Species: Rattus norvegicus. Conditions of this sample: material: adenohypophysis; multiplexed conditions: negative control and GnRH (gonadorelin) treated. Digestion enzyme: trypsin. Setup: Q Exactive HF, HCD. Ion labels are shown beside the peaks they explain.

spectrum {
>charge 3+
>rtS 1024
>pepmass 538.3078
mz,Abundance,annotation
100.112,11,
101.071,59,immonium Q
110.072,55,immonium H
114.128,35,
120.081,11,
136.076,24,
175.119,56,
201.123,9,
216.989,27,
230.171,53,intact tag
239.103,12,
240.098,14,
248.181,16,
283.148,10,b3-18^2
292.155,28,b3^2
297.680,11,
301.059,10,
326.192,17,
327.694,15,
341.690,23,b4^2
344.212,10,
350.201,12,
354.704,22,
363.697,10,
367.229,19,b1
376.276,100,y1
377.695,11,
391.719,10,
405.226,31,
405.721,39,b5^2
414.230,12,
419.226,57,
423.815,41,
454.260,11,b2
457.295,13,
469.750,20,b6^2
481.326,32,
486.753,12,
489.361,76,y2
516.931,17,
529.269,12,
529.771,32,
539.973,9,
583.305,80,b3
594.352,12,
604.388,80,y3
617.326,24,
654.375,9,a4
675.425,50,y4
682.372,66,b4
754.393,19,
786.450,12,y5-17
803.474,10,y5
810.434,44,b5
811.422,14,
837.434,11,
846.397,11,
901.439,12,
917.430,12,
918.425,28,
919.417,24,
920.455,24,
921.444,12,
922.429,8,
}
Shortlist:
* (tmt)-HSEVQQAN(deam)LK(tmt) | 99%
Molecular formula: C64[13C]8H119N17[15N]2O22; Calculated monoisotopic mass: 1611.8986 Da; Precursor mass error: +1.8 ppm; Share of listed intensity explained: 51%; Bonds covered: 9 of 9; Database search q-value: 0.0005; Protein: Coatomer subunit beta' (Copb2, O35142); Location: 319-328; Protein's organism: Rattus norvegicus; Observed mass: 1611.902 Da